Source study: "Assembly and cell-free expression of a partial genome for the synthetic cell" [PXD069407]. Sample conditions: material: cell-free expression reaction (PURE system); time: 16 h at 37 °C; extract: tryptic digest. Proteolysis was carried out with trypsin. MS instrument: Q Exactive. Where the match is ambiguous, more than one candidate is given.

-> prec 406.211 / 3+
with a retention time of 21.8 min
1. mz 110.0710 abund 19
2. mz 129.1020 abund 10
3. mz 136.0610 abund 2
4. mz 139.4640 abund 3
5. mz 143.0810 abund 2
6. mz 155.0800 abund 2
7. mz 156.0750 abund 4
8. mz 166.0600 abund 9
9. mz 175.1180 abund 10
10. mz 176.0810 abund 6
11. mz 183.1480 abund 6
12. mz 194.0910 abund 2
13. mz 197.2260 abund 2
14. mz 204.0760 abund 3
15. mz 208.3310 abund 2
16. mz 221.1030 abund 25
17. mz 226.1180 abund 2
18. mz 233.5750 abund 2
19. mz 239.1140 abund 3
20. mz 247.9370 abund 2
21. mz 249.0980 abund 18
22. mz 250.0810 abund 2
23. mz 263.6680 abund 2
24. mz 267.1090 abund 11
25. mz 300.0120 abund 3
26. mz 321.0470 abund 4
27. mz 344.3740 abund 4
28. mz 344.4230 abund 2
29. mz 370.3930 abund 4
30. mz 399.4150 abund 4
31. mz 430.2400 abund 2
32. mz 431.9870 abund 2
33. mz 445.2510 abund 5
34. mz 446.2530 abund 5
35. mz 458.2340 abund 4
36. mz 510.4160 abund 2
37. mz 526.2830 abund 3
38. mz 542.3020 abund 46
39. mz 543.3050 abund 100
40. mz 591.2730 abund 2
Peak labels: y1+ = 175.12 | a2+ = 183.15 | y5+ = 591.27
Plausible peptides:
- PIASEKEEGTR (0.25)
- something unlisted (0.75)